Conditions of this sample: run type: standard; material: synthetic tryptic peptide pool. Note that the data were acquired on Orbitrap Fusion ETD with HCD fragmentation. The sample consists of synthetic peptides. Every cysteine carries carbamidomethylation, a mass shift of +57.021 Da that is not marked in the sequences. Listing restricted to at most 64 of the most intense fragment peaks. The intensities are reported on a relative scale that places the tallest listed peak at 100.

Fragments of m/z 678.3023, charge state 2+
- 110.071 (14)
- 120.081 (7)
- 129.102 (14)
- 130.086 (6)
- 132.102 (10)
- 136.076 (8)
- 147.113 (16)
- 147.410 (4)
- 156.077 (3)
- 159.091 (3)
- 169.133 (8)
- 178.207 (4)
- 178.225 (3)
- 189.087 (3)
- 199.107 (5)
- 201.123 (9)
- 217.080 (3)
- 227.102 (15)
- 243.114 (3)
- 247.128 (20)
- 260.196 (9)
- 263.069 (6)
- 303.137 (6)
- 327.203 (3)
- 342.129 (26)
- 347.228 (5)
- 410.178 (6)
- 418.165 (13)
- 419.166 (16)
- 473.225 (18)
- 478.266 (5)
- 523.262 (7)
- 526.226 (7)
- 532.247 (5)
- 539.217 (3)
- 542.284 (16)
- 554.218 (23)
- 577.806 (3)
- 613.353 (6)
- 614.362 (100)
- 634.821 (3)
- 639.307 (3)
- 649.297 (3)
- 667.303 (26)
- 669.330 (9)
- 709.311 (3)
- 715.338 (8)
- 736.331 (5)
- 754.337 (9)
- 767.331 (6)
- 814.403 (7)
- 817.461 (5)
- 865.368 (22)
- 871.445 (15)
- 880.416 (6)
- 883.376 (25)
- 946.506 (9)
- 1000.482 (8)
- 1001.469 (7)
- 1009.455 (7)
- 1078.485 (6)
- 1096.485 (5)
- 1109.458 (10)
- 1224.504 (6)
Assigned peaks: y1 (132.10), y2 (247.13), y4 (473.23), b2 (217.08), b5 (554.22), b6 (667.30), b7 (754.34), b8 (883.38), b10 (1109.46), b11 (1224.50), b6-H2O (649.30), b7-H2O (736.33), b8-H2O (865.37), a2 (189.09), a5 (526.23), a6 (639.31), int. PED (342.13), imm H (110.07)
Shortlist: {"DTEAHISEPEDL": 0.99}
Calculated monoisotopic mass: 1354.5889 Da; Precursor mass error: +0.9 ppm; Bonds covered: 7 of 11; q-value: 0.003; Neutral mass: 1354.590 Da; Cleavage: one end was not made by the enzyme; Residues whose order the peaks leave open: D1-T2, E3-H5, P9-E10